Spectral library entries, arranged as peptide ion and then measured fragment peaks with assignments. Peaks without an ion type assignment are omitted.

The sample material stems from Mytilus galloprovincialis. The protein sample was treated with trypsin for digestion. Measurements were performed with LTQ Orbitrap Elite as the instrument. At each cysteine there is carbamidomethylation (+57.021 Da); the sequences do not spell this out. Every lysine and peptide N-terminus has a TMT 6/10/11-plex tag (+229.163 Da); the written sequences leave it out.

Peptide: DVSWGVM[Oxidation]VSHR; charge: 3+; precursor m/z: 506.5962
110.071 20 imm H
159.092 54 imm W
175.119 28 y1
197.103 3 internal SH-CO
225.098 4 internal SH
230.170 32 whole tag
295.152 7 y2-NH3
312.177 7 y2
345.198 34 b1
382.183 7 y3-NH3
399.210 33 y3
416.271 15 a2
444.266 38 b2
481.249 5 y4-NH3
498.279 44 y4
503.304 11 a3
513.288 10 b3-H2O
531.298 65 b3
581.316 68 y5-CH4SO
680.384 14 y6-CH4SO
689.382 19 a4
699.364 4 b4-H2O
717.378 15 b4
737.407 38 y7-CH4SO
744.383 7 y6
746.399 5 a5
756.385 10 b5-H2O
774.399 100 b5
801.404 6 y7
873.464 16 b6
Estimated confidence: secure

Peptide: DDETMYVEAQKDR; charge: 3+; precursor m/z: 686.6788
104.053 12 imm M
112.087 10 imm R-NH3
136.076 48 imm Y
158.093 12 y1-NH3
175.119 50 y1
230.170 61 whole tag
460.226 33 b2
589.267 31 b3
647.400 8 y3
662.315 20 a4
690.317 76 b4
775.460 15 y4
821.355 100 b5
829.468 8 y5-NH3
846.498 20 y5
956.418 14 a6
958.516 20 y6-NH3
975.542 16 y6
984.421 38 b6
1057.567 9 y7-NH3
1074.607 38 y7
1083.486 19 b7
1220.651 14 y8-NH3
1237.669 27 y8
Estimated confidence: secure